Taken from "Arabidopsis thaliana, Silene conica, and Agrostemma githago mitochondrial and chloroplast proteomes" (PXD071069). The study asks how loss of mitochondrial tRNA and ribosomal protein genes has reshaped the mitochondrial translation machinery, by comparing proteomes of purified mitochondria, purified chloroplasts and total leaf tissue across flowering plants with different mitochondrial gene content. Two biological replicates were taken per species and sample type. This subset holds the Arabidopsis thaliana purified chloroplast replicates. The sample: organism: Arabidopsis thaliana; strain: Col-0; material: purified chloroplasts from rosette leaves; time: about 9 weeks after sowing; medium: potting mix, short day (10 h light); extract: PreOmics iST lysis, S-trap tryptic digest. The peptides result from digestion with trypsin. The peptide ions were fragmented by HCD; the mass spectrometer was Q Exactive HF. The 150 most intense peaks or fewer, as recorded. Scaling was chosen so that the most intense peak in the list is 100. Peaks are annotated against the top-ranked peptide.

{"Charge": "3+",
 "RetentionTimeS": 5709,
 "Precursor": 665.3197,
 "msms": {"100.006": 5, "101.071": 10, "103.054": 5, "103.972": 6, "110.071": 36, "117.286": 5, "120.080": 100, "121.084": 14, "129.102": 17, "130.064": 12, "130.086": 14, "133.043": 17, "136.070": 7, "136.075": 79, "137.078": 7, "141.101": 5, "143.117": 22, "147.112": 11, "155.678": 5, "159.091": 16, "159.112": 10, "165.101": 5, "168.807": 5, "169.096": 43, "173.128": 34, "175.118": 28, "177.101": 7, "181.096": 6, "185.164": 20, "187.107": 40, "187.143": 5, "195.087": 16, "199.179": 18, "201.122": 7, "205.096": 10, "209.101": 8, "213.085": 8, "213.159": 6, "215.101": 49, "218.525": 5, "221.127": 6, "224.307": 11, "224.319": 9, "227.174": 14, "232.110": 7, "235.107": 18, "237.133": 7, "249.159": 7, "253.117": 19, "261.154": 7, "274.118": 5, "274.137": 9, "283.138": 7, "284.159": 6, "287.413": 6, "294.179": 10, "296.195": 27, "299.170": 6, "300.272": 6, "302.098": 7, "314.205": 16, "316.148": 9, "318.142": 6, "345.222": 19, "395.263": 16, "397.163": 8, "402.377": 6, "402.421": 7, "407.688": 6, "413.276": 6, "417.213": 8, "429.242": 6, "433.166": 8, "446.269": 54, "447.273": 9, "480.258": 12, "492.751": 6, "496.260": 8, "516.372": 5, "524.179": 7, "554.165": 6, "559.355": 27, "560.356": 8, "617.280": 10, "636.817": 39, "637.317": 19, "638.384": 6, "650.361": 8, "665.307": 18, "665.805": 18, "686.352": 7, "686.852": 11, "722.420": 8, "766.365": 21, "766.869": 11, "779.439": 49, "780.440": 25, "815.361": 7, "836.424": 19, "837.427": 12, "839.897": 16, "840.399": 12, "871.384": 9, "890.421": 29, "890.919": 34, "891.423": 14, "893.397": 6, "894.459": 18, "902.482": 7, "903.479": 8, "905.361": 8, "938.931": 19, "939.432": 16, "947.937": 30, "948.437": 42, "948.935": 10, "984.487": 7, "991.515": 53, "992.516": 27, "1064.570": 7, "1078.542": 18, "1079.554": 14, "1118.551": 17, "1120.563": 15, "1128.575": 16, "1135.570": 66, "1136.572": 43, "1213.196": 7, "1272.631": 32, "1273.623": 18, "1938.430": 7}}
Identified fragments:
y(1) 175.118
y(3) 345.222
y(4) 446.269
y(5) 559.355
y(6) 722.420
y(7) 779.439
y(8) 894.459
y(9) 991.515
y(9)^2 496.260
y(10) 1078.542
y(11) 1135.570
y(12) 1272.631
y(12)^2 636.817
y(13)^2 686.352
y(14)^2 766.365
y(15)^2 839.897
y(16)^2 890.421
y(17)^2 947.937
b(2) 215.101
b(3) 316.148
y(4)-17 429.242
y(11)-17 1118.551
y(17)-18^2 938.931
a(2) 187.107
int HG 195.087
int PD 213.085
int VH 237.133
int C[Carbamidomethyl]VH 397.163
int DTFC[Carbamidomethyl] 524.179
immonium H 110.071
immonium F 120.080
immonium C(cam) 133.043
immonium Y 136.075
immonium F M+1 121.084
immonium Y M+1 137.078
y(4) M+1 447.273
y(5) M+1 560.356
y(12)^2 M+1 637.317
y(13)^2 M+1 686.852
y(14)^2 M+1 766.869
y(7) M+1 780.440
y(15)^2 M+1 840.399
y(16)^2 M+1 890.919
y(16)^2 M+2 891.423
y(17)-18^2 M+1 939.432
y(17)^2 M+1 948.437
y(17)^2 M+2 948.935
y(9) M+1 992.516
y(10) M+1 1079.554
y(11) M+1 1136.572
Suggested sequence: VDTFC[Carbamidomethyl]VHGSPDGYITGIR, 0.99
Molecular formula: C87H132N24O28S
Monoisotopic mass: 1992.9364 Da
Mass error: +0.5 ppm
Matched intensity: 60%
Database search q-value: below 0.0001